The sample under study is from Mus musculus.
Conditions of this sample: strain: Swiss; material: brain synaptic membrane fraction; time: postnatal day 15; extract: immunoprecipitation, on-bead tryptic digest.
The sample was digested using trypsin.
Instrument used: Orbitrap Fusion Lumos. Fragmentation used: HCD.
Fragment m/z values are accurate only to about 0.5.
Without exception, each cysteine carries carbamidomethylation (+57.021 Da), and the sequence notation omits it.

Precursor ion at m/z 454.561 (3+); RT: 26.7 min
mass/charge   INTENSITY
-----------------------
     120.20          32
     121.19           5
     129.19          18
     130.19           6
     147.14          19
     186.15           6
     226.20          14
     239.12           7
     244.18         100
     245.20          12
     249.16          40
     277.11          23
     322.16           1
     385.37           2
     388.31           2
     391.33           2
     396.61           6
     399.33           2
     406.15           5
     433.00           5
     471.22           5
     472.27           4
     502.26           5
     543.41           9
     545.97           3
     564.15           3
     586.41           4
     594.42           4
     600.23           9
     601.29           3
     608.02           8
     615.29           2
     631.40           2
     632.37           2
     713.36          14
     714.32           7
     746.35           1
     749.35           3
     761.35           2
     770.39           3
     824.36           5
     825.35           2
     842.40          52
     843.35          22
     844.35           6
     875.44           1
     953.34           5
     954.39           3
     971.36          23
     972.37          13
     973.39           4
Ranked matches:
- FEELERAAGDPK	0.99
Mods: none
Formula: C59H92N16O21
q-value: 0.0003
Protein's organism: Mus musculus
Neutral mass: 1360.661 Da
Assigned peaks: {"147.14": "y1", "244.18": "y2", "543.41": "y10^2", "608.02": "y11^2", "277.11": "b2", "406.15": "b3", "875.44": "b7", "502.26": "b9^2", "129.19": "y1-H2O", "226.20": "y2-H2O", "249.16": "a2", "120.20": "Imm-F"}